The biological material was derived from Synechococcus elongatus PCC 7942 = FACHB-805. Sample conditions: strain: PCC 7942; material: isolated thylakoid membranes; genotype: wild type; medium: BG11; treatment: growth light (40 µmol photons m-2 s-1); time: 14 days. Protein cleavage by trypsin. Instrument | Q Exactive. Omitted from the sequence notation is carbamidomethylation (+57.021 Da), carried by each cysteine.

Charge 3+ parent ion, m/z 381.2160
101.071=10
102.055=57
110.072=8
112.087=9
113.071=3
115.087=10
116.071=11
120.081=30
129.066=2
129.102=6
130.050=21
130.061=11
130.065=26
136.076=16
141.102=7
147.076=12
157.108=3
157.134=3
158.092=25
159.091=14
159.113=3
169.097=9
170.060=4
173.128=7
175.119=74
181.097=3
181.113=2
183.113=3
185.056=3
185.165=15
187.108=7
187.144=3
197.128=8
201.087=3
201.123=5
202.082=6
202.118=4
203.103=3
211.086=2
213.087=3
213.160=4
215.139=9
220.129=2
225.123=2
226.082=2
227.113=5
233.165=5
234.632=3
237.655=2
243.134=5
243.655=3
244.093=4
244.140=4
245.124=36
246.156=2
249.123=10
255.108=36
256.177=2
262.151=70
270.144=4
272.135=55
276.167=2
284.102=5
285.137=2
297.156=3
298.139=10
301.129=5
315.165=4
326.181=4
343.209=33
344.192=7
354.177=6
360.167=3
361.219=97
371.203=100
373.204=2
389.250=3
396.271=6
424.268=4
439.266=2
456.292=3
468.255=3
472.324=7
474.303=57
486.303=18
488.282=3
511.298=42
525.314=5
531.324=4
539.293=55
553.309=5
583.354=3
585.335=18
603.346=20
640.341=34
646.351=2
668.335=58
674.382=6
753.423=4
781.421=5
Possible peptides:
1. DRVPAELVSR (0.99)
Modified residues: none
Monoisotopic mass: 1140.6251 Da
Error: +0.9 ppm
Share of listed intensity explained: 74%
Backbone bonds with an ion: 8 of 9
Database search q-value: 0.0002
Protein: Cytochrome b6-f complex subunit PetP (Synpcc7942_2086, Q31LF3)
Protein positions: 14-23
Protein's organism: Synechococcus elongatus
Neutral mass: 1140.626 Da
Assignments: 102.055 Imm-E, 112.087 Imm-R-NH3, 141.102 int(PA-CO), 157.108 y1-H2O, 158.092 y1-NH3, 159.113 int(VS-CO), 169.097 int(PA), 175.119 y1, 181.113 y3++, 185.165 int(LV-CO), 187.108 int(VS), 197.128 int(VP), 201.087 int(AE), 213.160 int(LV), 215.139 int(EL-CO), 225.123 int(EL-H2O), 234.632 b4++, 237.655 y4++, 243.134 int(EL), 244.140 a2, 245.124 y2-NH3, 255.108 b2-NH3, 256.177 int(RV), 262.151 y2, 272.135 b2, 298.139 int(PAE), 343.209 a3, 344.192 y3-NH3, 354.177 b3-NH3, 361.219 y3, 371.203 b3, 424.268 int(RVPA), 456.292 y4-H2O, 468.255 b4, 474.303 y4, 511.298 a5, 539.293 b5, 585.335 y5-H2O, 603.346 y5, 640.341 a6, 668.335 b6, 674.382 y6, 753.423 y7-H2O, 781.421 b7